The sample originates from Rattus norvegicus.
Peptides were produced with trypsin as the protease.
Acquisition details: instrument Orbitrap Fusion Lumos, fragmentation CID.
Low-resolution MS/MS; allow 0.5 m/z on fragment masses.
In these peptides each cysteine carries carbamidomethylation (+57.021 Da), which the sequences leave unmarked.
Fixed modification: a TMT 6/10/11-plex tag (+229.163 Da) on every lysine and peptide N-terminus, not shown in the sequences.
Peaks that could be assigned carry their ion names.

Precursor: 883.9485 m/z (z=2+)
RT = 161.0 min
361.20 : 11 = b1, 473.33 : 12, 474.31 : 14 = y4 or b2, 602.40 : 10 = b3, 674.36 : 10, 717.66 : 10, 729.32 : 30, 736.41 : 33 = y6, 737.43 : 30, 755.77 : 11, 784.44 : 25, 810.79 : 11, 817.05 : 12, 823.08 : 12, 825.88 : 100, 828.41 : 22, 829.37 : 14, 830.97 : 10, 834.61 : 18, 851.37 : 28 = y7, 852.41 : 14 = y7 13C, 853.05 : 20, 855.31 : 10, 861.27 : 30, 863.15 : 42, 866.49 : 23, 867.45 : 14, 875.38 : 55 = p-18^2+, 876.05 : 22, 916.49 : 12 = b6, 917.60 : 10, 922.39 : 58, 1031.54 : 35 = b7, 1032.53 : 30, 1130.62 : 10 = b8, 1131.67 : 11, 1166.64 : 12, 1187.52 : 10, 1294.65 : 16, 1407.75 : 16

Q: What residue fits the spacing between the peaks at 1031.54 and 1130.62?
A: The gap amounts to 99.08; the matching residue is valine (V) at residue mass 99.07.

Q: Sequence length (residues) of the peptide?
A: Peptide length = 13 residues.

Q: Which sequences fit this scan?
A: MIQNAEDVYEAVR, 99%

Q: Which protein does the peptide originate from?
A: Serine protease HTRA2, mitochondrial (Htra2, F7FLZ6), residues 420 to 432.